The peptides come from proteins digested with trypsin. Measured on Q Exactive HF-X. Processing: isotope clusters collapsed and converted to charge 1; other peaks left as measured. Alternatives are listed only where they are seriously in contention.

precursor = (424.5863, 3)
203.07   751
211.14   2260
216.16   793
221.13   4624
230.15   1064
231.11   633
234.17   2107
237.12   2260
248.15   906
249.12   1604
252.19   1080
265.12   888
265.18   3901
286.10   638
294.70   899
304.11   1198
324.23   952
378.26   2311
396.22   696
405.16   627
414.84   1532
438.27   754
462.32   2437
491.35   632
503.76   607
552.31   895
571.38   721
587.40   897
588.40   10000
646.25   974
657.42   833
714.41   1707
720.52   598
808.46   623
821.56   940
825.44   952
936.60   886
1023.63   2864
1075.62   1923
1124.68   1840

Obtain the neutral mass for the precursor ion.
It comes to 1270.737 Da, via (m/z − 1.00728) × 3.

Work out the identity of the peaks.
y2 265.18, y3 378.26, y4 491.35, y5 588.40, y5(2+) 294.70, y6 720.52, y7 821.56, y8 936.60, y9 1023.63, y10 1124.68, b2 249.12, y2-NH3 248.15, y5-NH3 571.38, b2-H2O 231.11, b10-H2O(2+) 552.31, a2 221.13, internal-SD 203.07, internal-PI 211.14, internal-TK[Label:2H(4)]-H2O 216.16, internal-TK[Label:2H(4)] 234.17, internal-TSD-H2O 286.10, internal-TSD 304.11, internal-PII 324.23, internal-TSDT 405.16, internal-PIIN 438.27

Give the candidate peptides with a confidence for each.
FTSDTK[Label:2H(4)]PIINK[Label:2H(4)] (prob. 99%)

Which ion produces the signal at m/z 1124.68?
Identity of m/z 1124.68: y10 - the last 10 residues (TSDTKPIINK), charge 1+.

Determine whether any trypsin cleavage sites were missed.
No.

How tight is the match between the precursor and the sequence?
The calculated value is m/z 424.5864, and the resulting error is -0.2 ppm.

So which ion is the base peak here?
The peak at m/z 588.40 comes from y5, that is, the last 5 residues (PIINK), charge 1+.